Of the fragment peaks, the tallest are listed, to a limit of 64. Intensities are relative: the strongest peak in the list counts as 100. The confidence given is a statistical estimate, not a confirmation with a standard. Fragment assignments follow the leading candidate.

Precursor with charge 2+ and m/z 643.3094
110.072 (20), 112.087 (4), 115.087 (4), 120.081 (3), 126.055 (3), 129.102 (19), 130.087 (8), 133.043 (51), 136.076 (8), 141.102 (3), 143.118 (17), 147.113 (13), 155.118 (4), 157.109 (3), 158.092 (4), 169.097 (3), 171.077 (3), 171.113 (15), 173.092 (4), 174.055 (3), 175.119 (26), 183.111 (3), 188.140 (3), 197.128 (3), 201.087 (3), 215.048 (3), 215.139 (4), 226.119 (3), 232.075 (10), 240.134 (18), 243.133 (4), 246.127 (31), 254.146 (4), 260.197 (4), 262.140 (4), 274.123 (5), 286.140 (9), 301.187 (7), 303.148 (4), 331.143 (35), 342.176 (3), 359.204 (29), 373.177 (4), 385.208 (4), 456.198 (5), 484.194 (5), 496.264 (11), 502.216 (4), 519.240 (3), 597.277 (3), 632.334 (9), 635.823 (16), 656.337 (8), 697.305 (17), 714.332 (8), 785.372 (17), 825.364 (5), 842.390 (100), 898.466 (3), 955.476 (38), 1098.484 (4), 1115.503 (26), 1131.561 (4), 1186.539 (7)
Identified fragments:
110.07 immonium H
112.09 immonium R-NH3
133.04 immonium C(cam)
143.12 a2
157.11 y1-H2O
158.09 y1-NH3
171.11 b2
175.12 y1
232.08 int(AC(+57.02))
246.13 int(C(+57.02)I-CO)
274.12 int(C(+57.02)I)
303.15 a3
331.14 b3
342.18 y3-NH3
359.20 y3
484.19 int(GAW(+31.99)H)
496.26 y4
697.31 y5-NH3
714.33 y5
785.37 y6
825.36 y7-NH3
842.39 y7
955.48 y8
1098.48 y9-NH3
1115.50 y9
1186.54 y10
Suggested sequence: VAC(+57.02)IGAW(+31.99)HPSR
P(correct): 0.90
Close rivals: nothing close
Precursor mass error: +0.7 ppm
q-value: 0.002

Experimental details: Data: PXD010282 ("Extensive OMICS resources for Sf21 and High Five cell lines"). Species listed for the study: Spodoptera frugiperda and Trichoplusia ni. The sample: strain: Sf21; material: cells; extract: tryptic peptides, high pH reversed-phase prefractionated; method: MaxQuant Andromeda peak list, HCD FTMS. The proteins had been digested by trypsin. These are deconvoluted peaks, so an ion of higher charge, the precursor included, can appear at its 1+ m/z.